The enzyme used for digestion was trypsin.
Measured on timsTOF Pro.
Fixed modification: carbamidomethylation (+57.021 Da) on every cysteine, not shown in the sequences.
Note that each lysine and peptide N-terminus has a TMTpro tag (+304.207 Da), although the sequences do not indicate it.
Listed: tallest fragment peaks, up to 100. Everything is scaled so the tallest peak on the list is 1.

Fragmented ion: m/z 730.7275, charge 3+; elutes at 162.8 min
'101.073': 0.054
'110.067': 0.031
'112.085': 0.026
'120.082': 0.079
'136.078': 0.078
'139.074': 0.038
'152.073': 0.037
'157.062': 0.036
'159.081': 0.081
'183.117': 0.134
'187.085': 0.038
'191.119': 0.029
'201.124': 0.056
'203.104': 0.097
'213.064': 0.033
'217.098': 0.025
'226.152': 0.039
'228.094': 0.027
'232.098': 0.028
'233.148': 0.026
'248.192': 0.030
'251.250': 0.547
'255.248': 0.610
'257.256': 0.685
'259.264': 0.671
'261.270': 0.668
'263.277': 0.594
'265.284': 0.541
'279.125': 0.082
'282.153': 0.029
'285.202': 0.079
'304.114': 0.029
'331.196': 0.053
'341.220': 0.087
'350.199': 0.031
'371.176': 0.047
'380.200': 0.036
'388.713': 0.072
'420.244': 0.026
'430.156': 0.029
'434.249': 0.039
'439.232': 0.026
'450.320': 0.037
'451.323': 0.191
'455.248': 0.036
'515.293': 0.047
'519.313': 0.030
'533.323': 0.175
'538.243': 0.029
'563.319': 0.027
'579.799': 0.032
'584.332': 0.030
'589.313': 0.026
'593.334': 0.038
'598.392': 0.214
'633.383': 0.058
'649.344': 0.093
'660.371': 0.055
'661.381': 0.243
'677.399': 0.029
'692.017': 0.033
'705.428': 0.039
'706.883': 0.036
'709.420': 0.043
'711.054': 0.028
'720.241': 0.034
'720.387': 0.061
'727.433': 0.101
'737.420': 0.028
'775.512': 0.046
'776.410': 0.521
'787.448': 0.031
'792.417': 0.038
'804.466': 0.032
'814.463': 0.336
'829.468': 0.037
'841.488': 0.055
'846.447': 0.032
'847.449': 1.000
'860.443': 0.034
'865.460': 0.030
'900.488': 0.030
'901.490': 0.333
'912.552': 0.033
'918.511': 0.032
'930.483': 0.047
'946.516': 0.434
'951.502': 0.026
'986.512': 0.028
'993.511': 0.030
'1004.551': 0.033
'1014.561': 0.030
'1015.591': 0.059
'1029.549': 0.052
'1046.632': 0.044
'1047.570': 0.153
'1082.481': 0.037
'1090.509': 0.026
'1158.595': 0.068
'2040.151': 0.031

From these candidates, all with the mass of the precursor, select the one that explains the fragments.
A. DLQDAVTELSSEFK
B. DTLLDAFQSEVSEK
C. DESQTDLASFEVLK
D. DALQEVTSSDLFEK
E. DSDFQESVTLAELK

DLQDAVTELSSEFK (A). Matched ions (b and y): 13 for A, 2 for B, 2 for C, 3 for D and 2 for E.

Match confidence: 0.99
Fragment ions: 120.082: imm. F; 304.114: SSE internal; 420.244: b1; 451.323: y1; 533.323: b2; 563.319: y7-18(2+); 598.392: y2; 633.383: a3; 661.381: b3; 709.420: y3-18; 727.433: y3; 776.410: b4; 814.463: y4; 847.449: b5; 901.490: y5; 946.516: b6; 1014.561: y6; 1029.549: b7-18; 1047.570: b7; 1158.595: b8-18